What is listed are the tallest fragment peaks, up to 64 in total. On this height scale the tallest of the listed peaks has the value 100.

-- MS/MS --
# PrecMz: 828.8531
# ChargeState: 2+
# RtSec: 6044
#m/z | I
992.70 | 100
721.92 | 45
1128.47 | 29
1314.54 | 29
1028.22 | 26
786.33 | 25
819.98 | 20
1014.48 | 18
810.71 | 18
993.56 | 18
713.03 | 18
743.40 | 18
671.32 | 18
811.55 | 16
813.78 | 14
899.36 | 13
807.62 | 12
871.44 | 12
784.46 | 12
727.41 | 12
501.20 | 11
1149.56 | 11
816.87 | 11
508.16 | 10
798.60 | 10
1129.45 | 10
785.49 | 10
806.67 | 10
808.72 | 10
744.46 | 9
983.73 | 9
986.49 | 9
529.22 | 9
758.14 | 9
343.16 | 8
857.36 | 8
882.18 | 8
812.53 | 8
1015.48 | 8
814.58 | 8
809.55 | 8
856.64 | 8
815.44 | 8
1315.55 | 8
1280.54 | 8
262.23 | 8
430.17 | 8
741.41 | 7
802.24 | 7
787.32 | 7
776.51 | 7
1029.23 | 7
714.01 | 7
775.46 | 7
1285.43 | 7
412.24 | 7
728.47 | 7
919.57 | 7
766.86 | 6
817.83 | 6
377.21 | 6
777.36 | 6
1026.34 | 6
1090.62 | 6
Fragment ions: y2 = 262.23; b3 = 343.16; y3 = 377.21; a4 = 501.20; y4 = 508.16; b4 = 529.22; y5 = 671.32; y11^2 = 721.92; b6-NH3 = 741.41; y6 = 786.33; y6+i = 787.32; precursor-H2O^2 = 819.98; b7 = 871.44; y7 = 899.36; b8 = 986.49; y8 = 1014.48; y8+i = 1015.48; y9 = 1128.47; y9+i = 1129.45; b9 = 1149.56; b10 = 1280.54; y10 = 1314.54; y10+i = 1315.55
Peptide call: DVQWNDLDYMDSR
Certainty: 99%
Next best: none close
Mods: none; Chemical formula: C70H101N19O26S; Monoisotopic mass: 1655.6886 Da; Precursor error: +1.8 ppm; Share of listed intensity explained: 40%; Bond coverage: 10 of 12; Measured neutral mass: 1655.692 Da; Residues whose order the peaks leave open: D1-V2, S12-R13

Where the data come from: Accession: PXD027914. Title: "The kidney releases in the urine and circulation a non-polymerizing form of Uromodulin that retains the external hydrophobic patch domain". Source organism: Homo sapiens. Conditions of this sample: method: Orbitrap Fusion Lumos, trypsin digest, CID. Protease: trypsin. Ions fragmented via CID. Expect fragment mass errors of up to 0.5 m/z.